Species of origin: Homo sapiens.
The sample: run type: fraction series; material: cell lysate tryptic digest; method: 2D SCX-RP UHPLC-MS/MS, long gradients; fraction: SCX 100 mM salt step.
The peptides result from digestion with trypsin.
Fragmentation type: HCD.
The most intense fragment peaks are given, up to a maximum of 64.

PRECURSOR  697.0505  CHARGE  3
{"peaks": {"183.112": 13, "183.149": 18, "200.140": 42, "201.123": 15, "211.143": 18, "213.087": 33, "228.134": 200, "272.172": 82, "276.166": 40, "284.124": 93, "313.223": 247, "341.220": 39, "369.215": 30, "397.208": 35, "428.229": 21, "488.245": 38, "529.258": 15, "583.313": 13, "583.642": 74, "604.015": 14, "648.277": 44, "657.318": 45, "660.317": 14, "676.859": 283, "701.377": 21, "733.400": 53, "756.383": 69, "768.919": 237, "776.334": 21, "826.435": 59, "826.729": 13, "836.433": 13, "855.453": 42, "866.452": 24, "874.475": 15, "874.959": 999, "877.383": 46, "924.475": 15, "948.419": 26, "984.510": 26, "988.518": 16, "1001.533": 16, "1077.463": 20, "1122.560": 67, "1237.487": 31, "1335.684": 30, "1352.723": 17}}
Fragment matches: 183.112 = int TV-H2O, 183.149 = int IP-CO, 200.140 = a3, 201.123 = int TV, 211.143 = int IP, 213.087 = int PD, 228.134 = b3, 284.124 = int PDA, 313.223 = a4, 341.220 = b4, 369.215 = int PTVA, 397.208 = int IPDA, 660.317 = y5, 676.859 = y12++, 733.400 = y13++, 768.919 = y14++, 826.435 = y15++, 866.452 = y16-NH3++, 874.959 = y16++, 984.510 = y8, 988.518 = y19++, 1335.684 = y12-NH3, 1352.723 = y12
Leading candidate: LGGIPDALPTVAAPRPVC(cam)Q(deam)R 90%
Modifications: carbamidomethylation on C18 and deamidation on Q19
Chemical formula: C91H153N27O27S
Calculated mass: 2088.1150 Da
Precursor mass error: +7.0 ppm
Matched intensity: 76%
Bond coverage: 9 of 19
Species: Homo sapiens
Residues whose order the peaks leave open: P9-A12, A13-R15, P16-R20